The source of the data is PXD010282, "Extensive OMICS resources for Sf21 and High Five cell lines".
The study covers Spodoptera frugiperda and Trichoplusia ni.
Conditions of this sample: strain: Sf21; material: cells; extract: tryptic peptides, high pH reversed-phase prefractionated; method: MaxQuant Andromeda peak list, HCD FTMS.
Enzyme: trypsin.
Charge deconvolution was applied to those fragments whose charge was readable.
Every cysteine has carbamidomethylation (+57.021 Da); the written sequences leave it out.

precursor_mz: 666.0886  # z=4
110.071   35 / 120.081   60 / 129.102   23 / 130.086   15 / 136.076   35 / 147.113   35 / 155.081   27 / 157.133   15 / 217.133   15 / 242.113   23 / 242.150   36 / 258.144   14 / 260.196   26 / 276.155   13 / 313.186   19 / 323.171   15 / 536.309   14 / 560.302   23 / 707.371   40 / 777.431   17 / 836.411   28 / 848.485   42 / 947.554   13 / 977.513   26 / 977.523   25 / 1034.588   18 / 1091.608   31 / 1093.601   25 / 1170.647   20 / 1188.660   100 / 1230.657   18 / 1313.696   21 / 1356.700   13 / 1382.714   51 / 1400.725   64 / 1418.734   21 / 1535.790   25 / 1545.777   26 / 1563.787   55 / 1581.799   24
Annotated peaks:
m/z 147.113: y1
m/z 276.155: y2
m/z 560.302: y5
m/z 707.371: y6
m/z 836.411: y7
m/z 1093.601: b10
m/z 1230.657: b11
m/z 1418.734: b13
m/z 1581.799: b14
m/z 129.102: y1-H2O
m/z 130.086: y1-NH3
m/z 258.144: y2-H2O
m/z 1313.696: b12-H2O
m/z 1400.725: b13-H2O
m/z 1563.787: b14-H2O
m/z 155.081: int(PG)
m/z 242.150: int(LQ)
m/z 110.071: imm(H)
m/z 120.081: imm(F)
m/z 136.076: imm(Y)
Possible sequences:
1) ELARPGDLLQHTSYPFEFANVEK, 90%
PTMs: none
Error: +0.7 ppm
Cleavages seen: 9 of 22
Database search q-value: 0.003
Observed mass: 2660.325 Da
Order not fixed by the main ion series: E1-Q10, T12-S13, P15-F16, A19-V21